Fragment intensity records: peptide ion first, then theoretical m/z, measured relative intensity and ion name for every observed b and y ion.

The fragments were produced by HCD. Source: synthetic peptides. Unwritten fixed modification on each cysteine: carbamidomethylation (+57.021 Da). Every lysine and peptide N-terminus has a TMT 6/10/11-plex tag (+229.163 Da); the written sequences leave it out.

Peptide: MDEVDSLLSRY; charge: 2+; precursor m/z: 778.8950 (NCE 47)
182.081: 30 <y1>
338.182: 70 <y2>
361.211: 190 <b1>
425.214: 90 <y3>
476.238: 689 <b2>
538.298: 50 <y4>
605.280: 789 <b3>
651.382: 50 <y5>
704.349: 240 <b4>
738.414: 440 <y6>
819.376: 999 <b5>
853.441: 40 <y7>
906.408: 450 <b6>
952.510: 40 <y8>
1019.492: 60 <b7>
1081.552: 70 <y9>
1196.579: 20 <y10>

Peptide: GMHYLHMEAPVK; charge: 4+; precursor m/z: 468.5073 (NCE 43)
278.149: 190 <b3²⁺>
286.702: 80 <y3²⁺>
287.192: 80 <b1>
323.504: 30 <b6³⁺>
359.681: 280 <b4²⁺>
376.276: 999 <y1>
410.198: 20 <b8³⁺>
416.223: 100 <b5²⁺>
418.232: 220 <b2>
475.344: 480 <y2>
484.752: 300 <b6²⁺>
550.273: 40 <b7²⁺>
555.291: 549 <b3>
572.397: 210 <y3>
614.794: 60 <b8²⁺>
643.434: 30 <y4>
718.354: 400 <b4>
831.438: 440 <b5>
968.497: 10 <b6>

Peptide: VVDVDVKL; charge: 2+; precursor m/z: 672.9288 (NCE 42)
329.239: 789 <b1>
428.307: 270 <b2>
489.360: 390 <y2>
543.334: 999 <b3>
588.428: 649 <y3>
607.381: 100 <b7²⁺>
642.402: 150 <b4>
703.455: 170 <y4>
757.429: 859 <b5>
802.524: 230 <y5>
856.498: 150 <b6>
917.551: 140 <y6>
1016.619: 160 <y7>

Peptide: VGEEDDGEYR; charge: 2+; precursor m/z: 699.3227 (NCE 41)
175.119: 519 <y1>
329.239: 260 <b1>
338.182: 939 <y2>
386.260: 110 <b2>
467.225: 10 <y3>
515.303: 220 <b3>
524.246: 999 <y4>
639.273: 410 <y5>
644.345: 140 <b4>
754.300: 90 <y6>
759.372: 280 <b5>
874.399: 340 <b6>
883.343: 80 <y7>
931.421: 220 <b7>
1012.385: 20 <y8>
1060.463: 200 <b8>
1069.407: 180 <y9>

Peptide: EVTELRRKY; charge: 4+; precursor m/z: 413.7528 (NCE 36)
182.081: 40 <y1>
322.213: 569 <y5³⁺>
348.224: 50 <y3²⁺>
359.213: 999 <b1>
371.891: 60 <b7³⁺>
398.910: 30 <y7³⁺>
426.274: 20 <y4²⁺>
431.933: 140 <y8³⁺>
458.281: 519 <b2>
479.282: 20 <b6²⁺>
482.816: 50 <y5²⁺>
539.339: 340 <y2>
547.338: 30 <y6²⁺>
559.329: 280 <b3>
597.861: 110 <y7²⁺>
647.396: 120 <y8²⁺>
688.371: 360 <b4>

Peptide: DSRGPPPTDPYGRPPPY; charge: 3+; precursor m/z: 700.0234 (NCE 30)
279.134: 30 <y2>
294.669: 20 <b3²⁺>
323.180: 30 <b4²⁺>
345.197: 50 <b1>
371.706: 20 <b5²⁺>
376.187: 60 <y3>
420.232: 30 <b6²⁺>
468.759: 10 <b7²⁺>
473.239: 110 <y4>
473.743: 20 <y8²⁺>
519.282: 20 <b8²⁺>
576.796: 999 <b9²⁺>
588.330: 10 <b3>
625.322: 20 <b10²⁺>
629.341: 20 <y5>
645.352: 10 <b4>
678.833: 20 <y12²⁺>
686.362: 20 <y6>
706.854: 20 <b11²⁺>
727.359: 20 <y13²⁺>
735.365: 10 <b12²⁺>
813.415: 30 <b13²⁺>
877.436: 30 <y16²⁺>
946.478: 270 <y8>
1152.585: 10 <b9>
1259.605: 10 <y11>

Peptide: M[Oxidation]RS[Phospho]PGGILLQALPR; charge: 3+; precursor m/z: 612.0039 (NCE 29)
175.119: 100 <y1>
267.157: 30 <b2²⁺>
272.172: 100 <y2>
350.656: 999 <b3²⁺>
385.256: 30 <y3>
427.693: 240 <b5²⁺>
456.204: 160 <b6²⁺>
456.293: 110 <y4>
512.746: 240 <b7²⁺>
567.853: 320 <y11²⁺>
569.288: 160 <b8²⁺>
584.352: 200 <y5>
625.830: 130 <b9²⁺>
689.859: 90 <b10²⁺>
697.436: 200 <y6>
725.378: 100 <b11²⁺>
781.920: 130 <b12²⁺>
810.520: 210 <y7>
830.446: 40 <b13²⁺>
923.604: 70 <y8>
980.625: 100 <y9>
1134.699: 589 <y11>

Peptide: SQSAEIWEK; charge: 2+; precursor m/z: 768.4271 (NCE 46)
317.202: 539 <b1>
376.276: 430 <y1>
445.261: 460 <b2>
505.318: 260 <y2>
532.293: 649 <b3>
603.330: 569 <b4>
691.398: 190 <y3>
732.373: 999 <b5>
804.482: 60 <y4>
845.457: 130 <b6>

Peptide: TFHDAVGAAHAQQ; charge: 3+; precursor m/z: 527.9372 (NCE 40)
147.076: 60 <y1>
275.135: 20 <y2>
308.176: 260 <b3²⁺>
331.218: 120 <b1>
365.690: 999 <b4²⁺>
401.208: 310 <b5²⁺>
450.742: 60 <b6²⁺>
478.286: 440 <b2>
479.253: 210 <b7²⁺>
483.231: 40 <y4>
514.772: 130 <b8²⁺>
550.290: 50 <b9²⁺>
554.268: 10 <y5>
615.345: 30 <b3>
682.327: 30 <y7>
730.372: 50 <b4>
801.409: 20 <b5>
900.478: 10 <b6>
957.499: 10 <b7>
1028.536: 20 <b8>
1099.573: 20 <b9>

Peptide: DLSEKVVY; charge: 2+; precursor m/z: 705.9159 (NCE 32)
281.150: 10 <y2>
345.197: 260 <b1>
458.281: 100 <b2>
516.310: 400 <b5²⁺>
545.313: 50 <b3>
565.845: 829 <b6²⁺>
615.379: 999 <b7²⁺>
674.356: 170 <b4>
737.476: 120 <y4>
866.518: 60 <y5>
953.551: 140 <y6>
1031.614: 20 <b5>
1066.635: 160 <y7>

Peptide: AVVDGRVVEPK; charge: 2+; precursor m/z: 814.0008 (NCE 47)
301.207: 899 <b1>
376.276: 270 <y1>
400.276: 649 <b2>
414.250: 90 <b6²⁺>
473.328: 999 <y2>
499.344: 300 <b3>
507.319: 170 <y7²⁺>
513.319: 200 <b8²⁺>
602.371: 90 <y3>
614.371: 559 <b4>
671.393: 90 <b5>
701.440: 50 <y4>
800.508: 50 <y5>
827.494: 130 <b6>
1013.630: 140 <y7>
1154.673: 70 <b9>

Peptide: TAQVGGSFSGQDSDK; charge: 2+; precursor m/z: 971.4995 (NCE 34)
331.218: 400 <b1>
376.276: 929 <y1>
402.255: 450 <b2>
491.303: 120 <y2>
530.314: 999 <b3>
578.335: 579 <y3>
629.382: 300 <b4>
686.403: 170 <b5>
693.362: 150 <y4>
743.425: 140 <b6>
821.420: 50 <y5>
830.457: 170 <b7>
878.442: 170 <y6>
965.474: 190 <y7>
977.525: 80 <b8>
1064.557: 80 <b9>
1112.542: 90 <y8>
1121.579: 60 <b10>
1199.574: 70 <y9>
1249.637: 50 <b11>
1256.596: 110 <y10>
1313.617: 350 <y11>
1364.664: 170 <b12>
1412.686: 130 <y12>
1451.696: 20 <b13>
1540.744: 30 <y13>
1566.723: 120 <b14>
1611.781: 60 <y14>

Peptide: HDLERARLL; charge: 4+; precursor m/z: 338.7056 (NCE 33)
132.102: 150 <y1>
184.118: 799 <b1²⁺>
241.632: 280 <b2²⁺>
245.186: 60 <y2>
314.716: 210 <y5²⁺>
362.695: 70 <b4²⁺>
367.229: 500 <b1>
379.238: 999 <y6²⁺>
401.287: 50 <y3>
435.780: 669 <y7²⁺>
472.324: 210 <y4>
482.256: 480 <b2>
493.293: 759 <y8²⁺>
595.340: 30 <b3>
724.383: 60 <b4>

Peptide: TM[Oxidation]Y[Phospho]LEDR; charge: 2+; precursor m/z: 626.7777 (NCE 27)
175.119: 999 <y1>
290.146: 909 <y2>
331.218: 90 <b1>
419.188: 20 <y3>
478.253: 30 <b2>
721.283: 60 <b3>
775.302: 20 <y5>
834.367: 40 <b4>
922.338: 20 <y6>
963.410: 330 <b5>
1078.437: 270 <b6>